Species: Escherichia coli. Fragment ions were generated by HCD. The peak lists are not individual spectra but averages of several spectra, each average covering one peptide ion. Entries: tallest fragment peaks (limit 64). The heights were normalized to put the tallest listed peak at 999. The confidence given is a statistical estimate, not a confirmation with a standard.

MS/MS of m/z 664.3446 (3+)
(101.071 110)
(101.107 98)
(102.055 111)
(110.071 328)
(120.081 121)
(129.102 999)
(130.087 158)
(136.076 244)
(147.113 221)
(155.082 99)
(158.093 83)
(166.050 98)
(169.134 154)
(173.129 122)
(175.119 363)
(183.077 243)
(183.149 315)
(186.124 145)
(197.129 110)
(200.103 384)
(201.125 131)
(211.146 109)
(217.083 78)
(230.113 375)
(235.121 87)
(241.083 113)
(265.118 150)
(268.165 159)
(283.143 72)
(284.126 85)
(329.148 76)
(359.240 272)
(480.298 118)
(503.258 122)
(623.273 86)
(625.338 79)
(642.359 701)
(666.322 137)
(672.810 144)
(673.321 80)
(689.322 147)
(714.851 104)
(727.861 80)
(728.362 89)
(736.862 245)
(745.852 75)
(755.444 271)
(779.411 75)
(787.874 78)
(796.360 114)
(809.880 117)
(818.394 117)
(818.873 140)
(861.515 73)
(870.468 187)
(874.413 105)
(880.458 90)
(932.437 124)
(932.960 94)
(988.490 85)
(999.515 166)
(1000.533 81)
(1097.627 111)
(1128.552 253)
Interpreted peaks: {"175.119": "y1", "359.240": "y3", "642.359": "y6", "755.444": "y7", "870.468": "y8", "999.515": "y9", "1128.552": "y10", "158.093": "y1-NH3", "625.338": "y6-NH3", "714.851": "b13-H2O++", "284.126": "PAD internal", "329.148": "AQE internal", "101.071": "immonium Q", "101.107": "immonium K", "102.055": "immonium E", "110.071": "immonium H", "1000.533": "y9 M+1"}
Peptide call: IVEGHKAQEEDLPADALR [0.90]
Modifications: none
Calculated monoisotopic mass: 1990.0120 Da
Share of listed intensity explained: 31%
Backbone bonds with an ion: 7 of 17
Source protein: Ribosomal RNA small subunit methyltransferase I (rsmI, P67087)
Residues: 231-248
Organism: Escherichia coli
Residues the ladder does not order: I1-Q8, P13-D15, A16-L17